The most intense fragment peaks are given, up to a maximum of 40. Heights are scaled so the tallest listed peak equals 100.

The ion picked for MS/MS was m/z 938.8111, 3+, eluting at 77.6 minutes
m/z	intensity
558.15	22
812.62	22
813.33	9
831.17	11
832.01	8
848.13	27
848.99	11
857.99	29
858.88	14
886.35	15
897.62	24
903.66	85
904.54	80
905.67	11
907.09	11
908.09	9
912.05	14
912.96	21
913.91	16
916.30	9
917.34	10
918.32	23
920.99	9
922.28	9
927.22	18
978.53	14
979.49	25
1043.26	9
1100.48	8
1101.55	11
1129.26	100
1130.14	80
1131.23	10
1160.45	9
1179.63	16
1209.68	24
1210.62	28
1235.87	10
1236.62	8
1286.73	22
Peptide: [Carbamidomethyl]-DATNVGDEGGFAPNILENKEALELLK [35%]
Precursor neutral mass: 2813.411 Da
Ions assigned: b5 at 558.15, y14(2+) at 812.62, y15(2+) at 848.13, y24(3+) at 857.99, b9 at 916.30, y18(2+) at 978.53, y19(2+) at 1043.26, b21(2+) or y20(2+) at 1100.48, y21(2+) at 1129.26, y23(2+) at 1235.87

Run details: Enzymatic digestion was performed using trypsin. Note that fragmentation was by CID. Low-resolution MS/MS; allow 0.5 m/z on fragment masses.